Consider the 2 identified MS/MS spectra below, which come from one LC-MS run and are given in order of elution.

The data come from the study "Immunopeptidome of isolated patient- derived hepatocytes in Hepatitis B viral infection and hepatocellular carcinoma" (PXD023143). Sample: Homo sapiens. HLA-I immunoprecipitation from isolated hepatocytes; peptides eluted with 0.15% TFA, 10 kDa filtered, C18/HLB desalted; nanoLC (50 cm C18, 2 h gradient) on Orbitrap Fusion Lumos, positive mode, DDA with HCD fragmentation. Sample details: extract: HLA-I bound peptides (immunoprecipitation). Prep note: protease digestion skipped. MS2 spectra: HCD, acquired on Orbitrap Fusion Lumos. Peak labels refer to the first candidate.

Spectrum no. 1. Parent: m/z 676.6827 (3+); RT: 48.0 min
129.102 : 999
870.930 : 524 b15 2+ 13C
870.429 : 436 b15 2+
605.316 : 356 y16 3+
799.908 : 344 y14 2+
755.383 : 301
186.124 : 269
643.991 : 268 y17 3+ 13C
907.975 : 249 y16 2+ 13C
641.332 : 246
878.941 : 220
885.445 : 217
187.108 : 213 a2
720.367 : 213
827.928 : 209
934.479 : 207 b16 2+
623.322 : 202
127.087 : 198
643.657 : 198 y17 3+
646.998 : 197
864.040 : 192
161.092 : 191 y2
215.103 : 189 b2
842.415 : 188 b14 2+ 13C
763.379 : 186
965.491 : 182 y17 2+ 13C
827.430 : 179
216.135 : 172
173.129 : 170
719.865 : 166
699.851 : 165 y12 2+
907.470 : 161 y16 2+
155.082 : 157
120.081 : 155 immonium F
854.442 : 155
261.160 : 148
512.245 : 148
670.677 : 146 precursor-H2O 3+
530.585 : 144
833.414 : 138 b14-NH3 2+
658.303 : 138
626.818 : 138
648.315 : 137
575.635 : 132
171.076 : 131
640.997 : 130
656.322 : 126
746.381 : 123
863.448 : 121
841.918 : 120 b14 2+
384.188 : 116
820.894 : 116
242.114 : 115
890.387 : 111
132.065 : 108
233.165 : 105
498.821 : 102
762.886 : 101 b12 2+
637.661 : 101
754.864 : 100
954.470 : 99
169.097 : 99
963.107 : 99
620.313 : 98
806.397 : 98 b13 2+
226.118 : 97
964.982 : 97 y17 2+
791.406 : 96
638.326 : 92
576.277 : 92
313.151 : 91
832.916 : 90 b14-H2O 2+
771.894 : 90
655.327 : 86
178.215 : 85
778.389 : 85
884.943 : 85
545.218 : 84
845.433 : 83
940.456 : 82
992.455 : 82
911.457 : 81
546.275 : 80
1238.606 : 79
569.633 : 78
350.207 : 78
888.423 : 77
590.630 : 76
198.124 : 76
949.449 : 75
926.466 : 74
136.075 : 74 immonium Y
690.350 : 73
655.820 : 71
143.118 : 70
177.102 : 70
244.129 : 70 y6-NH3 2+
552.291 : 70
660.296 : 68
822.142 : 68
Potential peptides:
  VDSKSLFHYRQYSAGKAA (confidence 99%)
Molecular formula: C91H138N26O27
Calculated mass: 2027.0225 Da
Bond coverage: 9 of 17
Protein match: Carbamoyl-phosphate synthase [ammonia], mitochondrial (CPS1, P31327)

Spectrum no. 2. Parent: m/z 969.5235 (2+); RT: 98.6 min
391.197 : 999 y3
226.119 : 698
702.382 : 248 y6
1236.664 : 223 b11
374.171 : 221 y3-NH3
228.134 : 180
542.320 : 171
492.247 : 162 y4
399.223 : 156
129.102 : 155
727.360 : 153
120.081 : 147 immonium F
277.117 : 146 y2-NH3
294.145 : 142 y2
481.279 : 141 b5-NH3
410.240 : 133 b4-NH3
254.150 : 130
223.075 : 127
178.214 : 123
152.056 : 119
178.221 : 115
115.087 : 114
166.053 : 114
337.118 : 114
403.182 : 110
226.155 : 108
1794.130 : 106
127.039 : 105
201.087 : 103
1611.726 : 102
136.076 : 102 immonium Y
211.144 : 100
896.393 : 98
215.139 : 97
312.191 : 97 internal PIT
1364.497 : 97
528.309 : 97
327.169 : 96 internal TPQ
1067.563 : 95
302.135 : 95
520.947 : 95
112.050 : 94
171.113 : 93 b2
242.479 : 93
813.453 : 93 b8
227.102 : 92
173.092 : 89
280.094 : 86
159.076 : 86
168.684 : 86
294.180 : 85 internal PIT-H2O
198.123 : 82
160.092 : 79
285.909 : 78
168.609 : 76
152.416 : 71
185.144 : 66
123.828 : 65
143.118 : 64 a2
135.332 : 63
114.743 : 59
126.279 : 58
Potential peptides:
  GLKQADTVYFLPITPQF (confidence 90%)
Molecular formula: C93H140N20O25
Calculated mass: 1937.0299 Da
Bond coverage: 6 of 16
Protein match: Carbamoyl-phosphate synthase [ammonia], mitochondrial (CPS1, P31327)